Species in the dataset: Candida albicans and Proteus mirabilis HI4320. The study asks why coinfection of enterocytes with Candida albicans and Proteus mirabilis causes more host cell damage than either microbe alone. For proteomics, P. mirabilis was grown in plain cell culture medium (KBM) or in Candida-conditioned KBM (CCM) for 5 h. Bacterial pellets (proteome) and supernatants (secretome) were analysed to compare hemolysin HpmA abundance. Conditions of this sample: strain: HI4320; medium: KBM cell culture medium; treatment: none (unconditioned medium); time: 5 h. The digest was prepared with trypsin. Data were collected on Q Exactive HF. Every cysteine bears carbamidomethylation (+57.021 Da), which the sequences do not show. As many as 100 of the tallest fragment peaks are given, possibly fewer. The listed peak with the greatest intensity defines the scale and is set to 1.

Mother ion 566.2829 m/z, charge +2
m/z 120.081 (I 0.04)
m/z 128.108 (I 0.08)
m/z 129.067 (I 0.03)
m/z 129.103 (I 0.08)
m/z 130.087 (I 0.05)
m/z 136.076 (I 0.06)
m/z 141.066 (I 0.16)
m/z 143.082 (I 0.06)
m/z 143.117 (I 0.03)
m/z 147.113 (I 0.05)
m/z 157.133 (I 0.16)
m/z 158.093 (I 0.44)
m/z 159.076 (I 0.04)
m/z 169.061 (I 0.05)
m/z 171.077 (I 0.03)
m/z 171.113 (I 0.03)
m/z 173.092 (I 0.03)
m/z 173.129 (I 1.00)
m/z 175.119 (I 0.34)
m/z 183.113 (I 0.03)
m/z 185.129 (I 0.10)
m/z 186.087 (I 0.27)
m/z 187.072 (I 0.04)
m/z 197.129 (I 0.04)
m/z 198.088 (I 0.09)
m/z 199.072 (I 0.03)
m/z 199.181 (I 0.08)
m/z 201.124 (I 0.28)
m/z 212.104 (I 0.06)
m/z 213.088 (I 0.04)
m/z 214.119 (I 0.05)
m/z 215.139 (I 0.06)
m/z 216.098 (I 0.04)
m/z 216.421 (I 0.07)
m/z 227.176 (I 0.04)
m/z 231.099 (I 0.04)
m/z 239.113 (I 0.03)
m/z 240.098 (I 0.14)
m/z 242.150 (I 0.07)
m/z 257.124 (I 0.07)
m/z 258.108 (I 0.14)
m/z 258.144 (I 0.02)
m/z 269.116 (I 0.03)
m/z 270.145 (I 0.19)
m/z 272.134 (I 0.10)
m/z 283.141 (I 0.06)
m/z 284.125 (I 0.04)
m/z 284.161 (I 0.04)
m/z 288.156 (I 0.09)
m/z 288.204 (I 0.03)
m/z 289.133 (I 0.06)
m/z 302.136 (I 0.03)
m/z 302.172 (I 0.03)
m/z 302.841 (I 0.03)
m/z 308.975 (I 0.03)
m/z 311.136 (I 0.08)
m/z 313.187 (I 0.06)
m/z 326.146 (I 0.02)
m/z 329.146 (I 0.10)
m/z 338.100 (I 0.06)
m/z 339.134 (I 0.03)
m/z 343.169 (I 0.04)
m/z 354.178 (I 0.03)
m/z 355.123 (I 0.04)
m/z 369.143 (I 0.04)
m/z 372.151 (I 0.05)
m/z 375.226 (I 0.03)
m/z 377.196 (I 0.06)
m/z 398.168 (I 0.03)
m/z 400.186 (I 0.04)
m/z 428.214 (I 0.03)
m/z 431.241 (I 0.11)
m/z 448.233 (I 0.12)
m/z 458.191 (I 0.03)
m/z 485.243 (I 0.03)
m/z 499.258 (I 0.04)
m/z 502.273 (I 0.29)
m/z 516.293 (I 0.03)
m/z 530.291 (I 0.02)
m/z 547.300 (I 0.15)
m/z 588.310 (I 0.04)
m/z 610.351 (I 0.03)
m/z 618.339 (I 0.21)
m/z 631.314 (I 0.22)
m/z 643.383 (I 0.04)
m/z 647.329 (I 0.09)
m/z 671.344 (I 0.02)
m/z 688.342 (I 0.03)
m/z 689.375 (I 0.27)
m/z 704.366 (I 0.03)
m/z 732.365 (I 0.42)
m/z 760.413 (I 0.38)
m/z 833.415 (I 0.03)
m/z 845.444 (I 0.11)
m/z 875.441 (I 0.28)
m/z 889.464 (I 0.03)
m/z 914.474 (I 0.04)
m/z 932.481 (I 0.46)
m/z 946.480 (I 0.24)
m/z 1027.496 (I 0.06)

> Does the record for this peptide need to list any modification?
No reportable modification.

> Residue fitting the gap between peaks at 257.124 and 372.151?
The residue matching the gap of 115.027 is aspartate (D), residue mass 115.027.

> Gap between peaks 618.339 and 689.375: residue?
A difference of 71.036 is observed; it matches alanine (A), residue mass 71.037.

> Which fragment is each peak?
158.09 = a2, 169.06 = b2-NH3, 175.12 = y1, 186.09 = b2, 214.12 = internal AAA, 239.11 = b3-H2O, 240.10 = b3-NH3, 242.15 = internal AAV, 257.12 = b3, 258.11 = internal AAD, 289.13 = y2-NH3, 313.19 = internal AAAV, 329.15 = internal AADA, 355.12 = b4-NH3, 372.15 = b4, 377.20 = y3, 448.23 = y4, 547.30 = y5, 618.34 = y6, 689.38 = y7, 760.41 = y8, 875.44 = y9, 946.48 = y10

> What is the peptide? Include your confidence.
NAADAAAVAAMR
Probability: 0.99
Apparently also in the isolation window: SISLTEAAANR (2+, m/z 566.80): 201.12 = b2, 288.16 = b3, 502.27 = y5, 631.31 = y6, 732.37 = y7, 845.44 = y8, 932.48 = y9